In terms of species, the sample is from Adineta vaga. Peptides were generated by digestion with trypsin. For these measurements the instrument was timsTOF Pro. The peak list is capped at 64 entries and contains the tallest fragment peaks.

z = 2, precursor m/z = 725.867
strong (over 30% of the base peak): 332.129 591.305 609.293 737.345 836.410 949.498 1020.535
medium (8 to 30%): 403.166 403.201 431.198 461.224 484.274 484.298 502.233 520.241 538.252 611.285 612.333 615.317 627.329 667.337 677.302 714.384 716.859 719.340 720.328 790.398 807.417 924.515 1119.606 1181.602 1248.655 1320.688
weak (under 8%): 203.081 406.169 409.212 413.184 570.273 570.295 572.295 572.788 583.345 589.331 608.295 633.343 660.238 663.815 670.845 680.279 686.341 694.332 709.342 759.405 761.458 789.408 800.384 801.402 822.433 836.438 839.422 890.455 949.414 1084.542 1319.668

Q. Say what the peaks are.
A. 409.212 [y3] | 538.252 [y4] | 609.293 [y5] | 737.345 [y6] | 836.410 [y7] | 949.498 [y8] | 1020.535 [y9] | 1119.606 [y10] | 1248.655 [y11] | 1319.668 [y12] | 203.081 [b2] | 332.129 [b3] | 431.198 [b4] | 502.233 [b5] | 615.317 [b6] | 714.384 [b7] | 520.241 [y4-H2O] | 719.340 [y6-H2O] | 720.328 [y6-NH3] | 413.184 [b4-H2O] | 403.201 [a4] | 716.859 [p-H2O++]

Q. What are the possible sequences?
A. {"MAEVALVQAEFDK": 0.99}

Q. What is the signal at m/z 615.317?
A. The peak at m/z 615.317 comes from b6, that is, the first 6 residues (MAEVAL), charge 1+.